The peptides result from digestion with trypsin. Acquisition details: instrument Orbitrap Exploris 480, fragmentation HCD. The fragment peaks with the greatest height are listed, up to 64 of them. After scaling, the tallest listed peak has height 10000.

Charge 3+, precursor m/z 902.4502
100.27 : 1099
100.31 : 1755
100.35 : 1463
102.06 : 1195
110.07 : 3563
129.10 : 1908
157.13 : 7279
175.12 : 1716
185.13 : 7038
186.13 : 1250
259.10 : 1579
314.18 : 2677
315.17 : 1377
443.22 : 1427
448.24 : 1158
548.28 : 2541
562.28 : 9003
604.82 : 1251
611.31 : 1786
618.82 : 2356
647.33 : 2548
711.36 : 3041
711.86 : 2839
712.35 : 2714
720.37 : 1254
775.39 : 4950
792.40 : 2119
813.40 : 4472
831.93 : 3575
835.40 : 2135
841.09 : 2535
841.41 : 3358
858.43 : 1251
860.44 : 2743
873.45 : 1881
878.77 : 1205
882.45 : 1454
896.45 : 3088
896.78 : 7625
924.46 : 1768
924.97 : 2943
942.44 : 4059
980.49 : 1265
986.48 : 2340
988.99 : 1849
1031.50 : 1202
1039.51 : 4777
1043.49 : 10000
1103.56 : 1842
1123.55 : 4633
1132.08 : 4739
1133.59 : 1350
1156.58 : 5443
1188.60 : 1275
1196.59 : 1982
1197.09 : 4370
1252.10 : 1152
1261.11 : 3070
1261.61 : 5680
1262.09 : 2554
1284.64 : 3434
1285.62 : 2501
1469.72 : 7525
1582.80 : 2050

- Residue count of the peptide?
  Peptide length = 25 residues.

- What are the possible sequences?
  * ALEEGKTEGAHIGQQLTETTYAMAR [0.99]

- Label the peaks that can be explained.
  y1 175.12, y4 448.24, y5 611.31, y6 712.35, y7 813.40, y8 942.44, y9 1043.49, y10 1156.58, y11 1284.64, y13 1469.72, y14 1582.80, y15^2 860.44, y17^2 924.46, y18^2 988.99, y19^2 1039.51, y20^2 1103.56, y21^2 1132.08, y22^2 1196.59, y23^2 1261.11, y24^3 878.77, b2 185.13, b3 314.18, b4 443.22, b8 858.43, b10 986.48, b11 1123.55, b11^2 562.28, b12^2 618.82, b13^2 647.33, b14^2 711.36, b15^2 775.39, b16^2 831.93, b17^2 882.45, y18-NH3^2 980.49, y23-H2O^2 1252.10, b8-NH3 841.41, b17-H2O^2 873.45, a2 157.13, precursor-H2O^3 896.45, precursor-NH3^3 896.78, internal-GK 186.13, internal-EE 259.10, immonium E 102.06, immonium H 110.07, y17^2 isotope 924.97, y22^2 isotope 1197.09, y23^2 isotope 1261.61